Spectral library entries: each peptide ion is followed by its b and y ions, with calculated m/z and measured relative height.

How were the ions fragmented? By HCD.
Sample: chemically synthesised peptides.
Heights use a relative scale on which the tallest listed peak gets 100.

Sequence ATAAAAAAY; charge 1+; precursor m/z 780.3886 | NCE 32
'173.0921' '14' "b2"; '182.0812' '8' "y1"; '244.1292' '44' "b3"; '253.1183' '17' "y2"; '315.1663' '88' "b4"; '324.1554' '5' "y3"; '386.2034' '95' "b5"; '395.1925' '5' "y4"; '457.2405' '100' "b6"; '466.2296' '3' "y5"
'528.2776' '52' "b7"; '599.3148' '3' "b8"

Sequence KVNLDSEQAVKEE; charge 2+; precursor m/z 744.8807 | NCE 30
'148.0604' '2' "y1"; '228.1707' '27' "b2"; '277.1030' '9' "y2"; '342.2136' '7' "b3"; '393.7032' '2' "b7++"; '405.1980' '100' "y3"; '455.2976' '9' "b4"; '457.7325' '11' "b8++"; '493.2511' '11' "b9++"; '504.2664' '18' "y4"
'570.3246' '20' "b5"; '575.3035' '12' "y5"; '657.3566' '11' "b6"; '671.3541' '63' "b12++"; '703.3621' '5' "y6"; '786.3992' '12' "b7"; '832.4047' '2' "y7"; '914.4578' '16' "b8"; '919.4367' '12' "y8"; '985.4949' '41' "b9"
'1034.4636' '14' "y9"; '1084.5634' '73' "b10"; '1147.5477' '7' "y10"; '1212.6583' '5' "b11"; '1261.5907' '21' "y11"; '1360.6591' '7' "y12"

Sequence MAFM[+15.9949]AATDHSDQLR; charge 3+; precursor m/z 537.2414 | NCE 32
'175.1190' '23' "y1"; '203.0849' '47' "b2"; '288.2030' '8' "y2"; '350.1533' '14' "b3"; '378.1934' '19' "y6++"; '416.2616' '23' "y3"; '435.7068' '8' "y7++"; '486.2307' '24' "y8++"; '497.1887' '5' "b4"; '521.7493' '43' "y9++"
'531.2885' '10' "y4"; '557.2678' '100' "y10++"; '618.3206' '39' "y5"; '630.7855' '83' "y11++"; '704.3197' '74' "y12++"; '739.8383' '51' "y13++"; '755.3795' '37' "y6"; '870.4064' '26' "y7"; '971.4541' '33' "y8"; '1042.4912' '22' "y9"
'1113.5283' '33' "y10"

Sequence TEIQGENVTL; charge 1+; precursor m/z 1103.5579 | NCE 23
'231.0975' '2' "b2"; '344.1816' '1' "b3"; '446.2609' '1' "y4"; '472.2402' '4' "b4"; '529.2617' '3' "b5"; '632.3250' '8' "y6"; '658.3043' '16' "b6"; '760.3835' '14' "y7"; '772.3472' '15' "b7"; '871.4156' '100' "b8"
'873.4677' '11' "y8"; '972.4633' '27' "b9"

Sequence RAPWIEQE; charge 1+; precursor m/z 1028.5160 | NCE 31
'228.1455' '41' "b2"; '276.1190' '9' "y2"; '511.2776' '14' "b4"; '518.2457' '8' "y4"; '624.3616' '10' "b5"; '753.4042' '100' "b6"; '801.3777' '55' "y6"; '872.4149' '19' "y7"; '881.4628' '44' "b7"

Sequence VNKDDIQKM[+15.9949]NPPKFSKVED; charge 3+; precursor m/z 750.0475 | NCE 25
'523.7795' '67' "y9++"; '601.7953' '33' "b10++"; '896.4509' '33' "y15++"; '943.9933' '33' "b16++"; '953.9644' '100' "y16++"; '993.5275' '67' "b17++"; '1018.0119' '67' "y17++"; '1046.5516' '33' "y9"

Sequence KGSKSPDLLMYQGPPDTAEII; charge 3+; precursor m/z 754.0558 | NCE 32
'132.1019' '100' "y1"; '186.1237' '6' "b2"; '245.1860' '98' "y2"; '273.1557' '8' "b3"; '350.6848' '6' "b7++"; '401.2507' '16' "b4"; '407.2269' '10' "b8++"; '463.7689' '24' "b9++"; '488.2827' '16' "b5"; '529.2892' '29' "b10++"
'610.8208' '16' "b11++"; '661.3403' '6' "y6"; '674.8501' '20' "b12++"; '700.3624' '16' "b7"; '703.3608' '53' "b13++"; '751.8872' '24' "b14++"; '758.3931' '6' "y7"; '813.4465' '29' "b8"; '855.4458' '14' "y8"; '857.9271' '29' "b16++"
'908.4509' '27' "b17++"; '926.5306' '37' "b9"; '943.9695' '41' "b18++"; '994.5059' '22' "y18++"; '1008.4908' '80' "b19++"; '1057.5710' '29' "b10"; '1220.6344' '18' "b11"; '1348.6930' '20' "b12"; '1405.7144' '16' "b13"

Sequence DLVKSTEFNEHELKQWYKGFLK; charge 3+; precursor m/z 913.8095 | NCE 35
'147.1128' '42' "y1"; '229.1183' '100' "b2"; '260.1969' '27' "y2"; '328.1867' '11' "b3"; '407.2653' '10' "y3"; '464.2867' '40' "y4"; '543.3137' '7' "b5"; '592.3817' '21' "y5"; '650.8120' '8' "b11++"; '715.3333' '7' "b12++"
'788.9354' '7' "y12++"; '910.4781' '8' "y14++"; '941.5244' '19' "y7"; '984.0123' '8' "y15++"; '1048.5337' '5' "y16++"; '1069.5829' '14' "y8"; '1099.0575' '7' "y17++"; '1142.5735' '26' "y18++"; '1197.6779' '11' "y9"; '1310.7620' '5' "y10"